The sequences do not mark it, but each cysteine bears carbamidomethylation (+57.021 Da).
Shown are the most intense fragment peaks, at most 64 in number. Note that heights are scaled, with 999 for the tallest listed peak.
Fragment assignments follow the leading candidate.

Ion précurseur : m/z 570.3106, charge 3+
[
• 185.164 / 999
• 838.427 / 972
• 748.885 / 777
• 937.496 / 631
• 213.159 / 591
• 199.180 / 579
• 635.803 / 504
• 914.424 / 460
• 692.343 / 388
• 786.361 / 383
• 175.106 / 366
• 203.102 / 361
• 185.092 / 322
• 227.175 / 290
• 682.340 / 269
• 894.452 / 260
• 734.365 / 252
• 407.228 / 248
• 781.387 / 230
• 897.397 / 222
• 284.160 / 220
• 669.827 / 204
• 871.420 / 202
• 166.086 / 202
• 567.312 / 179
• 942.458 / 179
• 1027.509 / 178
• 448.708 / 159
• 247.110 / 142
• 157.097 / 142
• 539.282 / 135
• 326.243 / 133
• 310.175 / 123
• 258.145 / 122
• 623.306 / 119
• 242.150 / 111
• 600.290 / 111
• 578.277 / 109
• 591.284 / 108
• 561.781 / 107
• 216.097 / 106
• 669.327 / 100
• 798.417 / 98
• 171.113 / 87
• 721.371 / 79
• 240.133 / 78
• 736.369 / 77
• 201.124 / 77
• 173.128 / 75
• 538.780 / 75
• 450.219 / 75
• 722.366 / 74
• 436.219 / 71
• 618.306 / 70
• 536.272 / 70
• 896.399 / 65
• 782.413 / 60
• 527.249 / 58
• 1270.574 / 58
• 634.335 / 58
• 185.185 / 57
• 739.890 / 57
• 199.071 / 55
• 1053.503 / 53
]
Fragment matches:
mz,ion
578.28,y5
734.37,y7 +GV
871.42,y8 +H
436.22,y8++
942.46,y9 +A
600.29,y11++ +EQ
635.80,y12++ +A
692.34,y13++ +L
748.89,y14++ +L
798.42,y15++ +V
213.16,b2 +LV
326.24,b3 +L
258.15,y2-H2O
1053.50,y10-NH3
527.25,y10-NH3++
591.28,y11-H2O++
739.89,y14-H2O++
185.16,a2
Interpretation: LVLLAEQAHGVSSQEK
Confidence: 99%
Elemental formula: C74H125N21O25; Calculated mass: 1707.9155 Da; Share of listed intensity explained: 35%; Bond coverage: 9 of 15; Precursor neutral mass: 1707.910 Da
Another precursor seems to contribute: ILQYSEPYK [z=2] - b2 227.18, y2 310.18, y3 407.23, y4 536.27, y5 623.31, y6 786.36, y7 914.42, y8 1027.51

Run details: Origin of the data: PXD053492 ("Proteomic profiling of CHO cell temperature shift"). In terms of species, the sample is from Cricetulus griseus. Proteins were proteolysed with trypsin. Mass spectrometer Orbitrap Eclipse, fragmentation HCD.